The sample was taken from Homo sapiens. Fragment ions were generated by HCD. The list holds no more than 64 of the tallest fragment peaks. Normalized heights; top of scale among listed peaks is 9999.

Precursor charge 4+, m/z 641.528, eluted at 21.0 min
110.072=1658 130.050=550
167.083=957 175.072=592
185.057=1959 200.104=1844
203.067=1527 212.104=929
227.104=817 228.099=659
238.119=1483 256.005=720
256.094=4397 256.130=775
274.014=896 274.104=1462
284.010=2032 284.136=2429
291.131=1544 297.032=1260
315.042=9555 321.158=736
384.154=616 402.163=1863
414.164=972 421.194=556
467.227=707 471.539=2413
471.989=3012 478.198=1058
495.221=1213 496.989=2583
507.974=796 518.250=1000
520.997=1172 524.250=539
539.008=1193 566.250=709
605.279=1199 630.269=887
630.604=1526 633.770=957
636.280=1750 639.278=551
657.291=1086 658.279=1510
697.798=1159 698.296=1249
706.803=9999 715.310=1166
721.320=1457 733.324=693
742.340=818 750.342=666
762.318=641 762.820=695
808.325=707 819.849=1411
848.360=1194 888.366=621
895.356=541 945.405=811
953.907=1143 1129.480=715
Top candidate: DSAQPSAPNGPEPGGSDQEHSPHHQ
Conf.: 0.99
Mods: none
Elemental formula: C104H151N35O42
Theoretical neutral mass: 2562.0756 Da
Matched intensity: 62%
Protein's organism: Homo sapiens
Precursor neutral mass: 2562.083 Da
Peak identities: 110.072 immonium H; 130.050 y1-NH3; 175.072 a2; 185.057 b2-H2O; 200.104 internal-AQ; 203.067 b2; 212.104 internal-PN; 227.104 internal-PE; 238.119 internal-PSA-H2O; 256.094 b3-H2O; 256.130 internal-PSA; 274.104 b3; 284.136 y2; 291.131 y7 3+; 384.154 b4-H2O; 402.163 b4; 414.164 internal-PGGSD; 421.194 y3; 467.227 internal-PSAPN; 471.539 y13 3+; 495.221 internal-PNGPE; 518.250 y4; 524.250 internal-PSAPNG; 605.279 y5; 636.280 y18 3+; 639.278 b7-H2O; 657.291 b7; 658.279 y12 2+; 697.798 y13-H2O 2+; 698.296 y13-NH3 2+; 706.803 y13 2+; 721.320 y21 3+; 742.340 y6; 762.318 y14-H2O 2+; 762.820 y14-NH3 2+; 819.849 y15 2+; 848.360 y16 2+; 945.405 y18-NH3 2+; 953.907 y18 2+